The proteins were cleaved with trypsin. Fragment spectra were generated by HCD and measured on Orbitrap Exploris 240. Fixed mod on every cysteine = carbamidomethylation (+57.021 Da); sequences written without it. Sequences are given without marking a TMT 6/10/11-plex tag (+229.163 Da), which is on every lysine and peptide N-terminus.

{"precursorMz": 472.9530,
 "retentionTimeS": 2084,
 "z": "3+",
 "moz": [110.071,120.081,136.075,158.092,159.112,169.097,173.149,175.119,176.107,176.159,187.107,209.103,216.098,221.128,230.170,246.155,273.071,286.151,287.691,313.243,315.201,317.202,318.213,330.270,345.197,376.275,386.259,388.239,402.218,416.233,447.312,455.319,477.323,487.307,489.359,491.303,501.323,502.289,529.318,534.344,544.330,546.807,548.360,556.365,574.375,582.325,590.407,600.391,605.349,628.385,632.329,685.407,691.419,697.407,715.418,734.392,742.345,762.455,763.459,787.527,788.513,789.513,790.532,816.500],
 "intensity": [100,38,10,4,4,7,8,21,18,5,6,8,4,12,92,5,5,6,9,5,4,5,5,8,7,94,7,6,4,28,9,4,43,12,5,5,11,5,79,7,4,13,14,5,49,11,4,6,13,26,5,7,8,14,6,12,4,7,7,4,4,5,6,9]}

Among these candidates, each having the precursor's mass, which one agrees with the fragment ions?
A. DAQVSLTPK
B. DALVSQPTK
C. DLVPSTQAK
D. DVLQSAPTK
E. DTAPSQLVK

B (DALVSQPTK). Matched b and y ions stand at 6 for A, 9 for B, 4 for C, 7 for D and 2 for E.

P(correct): 0.99
Assignments: y1 = 376.275 | y2 = 477.323 | y3 = 574.375 | y3^2 = 287.691 | b1 = 345.197 | b2 = 416.233 | b3 = 529.318 | b4 = 628.385 | b5 = 715.418 | y3-H2O = 556.365 | y4-NH3 = 685.407 | b5-H2O = 697.407 | a1 = 317.202 | a2 = 388.239 | a4 = 600.391 | int(VS-CO) = 159.112 | int(VS-H2O) = 169.097 | int(VS) = 187.107 | int(SQ) = 216.098 | whole tag = 230.170